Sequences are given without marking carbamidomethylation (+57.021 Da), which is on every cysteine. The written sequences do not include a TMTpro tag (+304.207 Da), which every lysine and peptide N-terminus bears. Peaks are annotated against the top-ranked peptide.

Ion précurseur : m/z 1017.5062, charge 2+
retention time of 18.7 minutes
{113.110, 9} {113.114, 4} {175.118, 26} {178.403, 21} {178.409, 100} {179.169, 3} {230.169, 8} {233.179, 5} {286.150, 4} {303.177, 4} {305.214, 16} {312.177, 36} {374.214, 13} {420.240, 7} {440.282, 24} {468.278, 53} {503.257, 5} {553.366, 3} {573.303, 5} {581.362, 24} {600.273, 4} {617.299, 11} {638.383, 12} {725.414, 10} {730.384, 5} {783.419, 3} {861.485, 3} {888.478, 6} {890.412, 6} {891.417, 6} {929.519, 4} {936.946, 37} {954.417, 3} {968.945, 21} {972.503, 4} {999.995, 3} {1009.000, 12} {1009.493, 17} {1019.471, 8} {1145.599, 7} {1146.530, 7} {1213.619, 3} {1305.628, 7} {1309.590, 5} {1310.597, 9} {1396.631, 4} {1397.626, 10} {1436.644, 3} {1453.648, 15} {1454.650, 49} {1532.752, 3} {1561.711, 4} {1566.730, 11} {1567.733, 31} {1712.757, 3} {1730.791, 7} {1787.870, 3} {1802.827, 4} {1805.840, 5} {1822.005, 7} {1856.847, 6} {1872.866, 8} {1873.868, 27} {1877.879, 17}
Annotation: y1 (175.12); y2 (303.18); y3 (374.21); y4 (503.26); y5 (617.30); y6 (730.38); y7 (890.41); y9 (1146.53); y10 (1309.59); y11 (1396.63); y12 (1453.65); y13 (1566.73); b1 (468.28); b2 (581.36); b3 (638.38); b4 (725.41); b5 (888.48); y2-NH3 (286.15); y5-NH3 (600.27); a1 (440.28); a2 (553.37); parent-NH3^2 (1009.00); tag ion (305.21); y7 13C (891.42); parent-NH3^2 13C (1009.49)
Candidates, best first: {"YIGSYQQCINEAQR": "99%"}
Molecular formula: C81[13C]7H137N23[15N]2O28S; Intensity explained: 38%; Bonds covered: 12 of 13; Neutral mass: 2032.998 Da; Specificity: one end was not made by the enzyme

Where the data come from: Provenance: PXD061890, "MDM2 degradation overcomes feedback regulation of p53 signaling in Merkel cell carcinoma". organism=Homo sapiens. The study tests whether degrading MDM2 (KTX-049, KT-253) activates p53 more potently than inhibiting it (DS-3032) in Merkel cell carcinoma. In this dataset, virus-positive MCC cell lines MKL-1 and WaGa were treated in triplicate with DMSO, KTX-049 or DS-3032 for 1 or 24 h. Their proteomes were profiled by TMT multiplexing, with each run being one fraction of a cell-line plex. Protease: trypsin. Mass spectrometer Orbitrap Fusion Lumos, fragmentation HCD.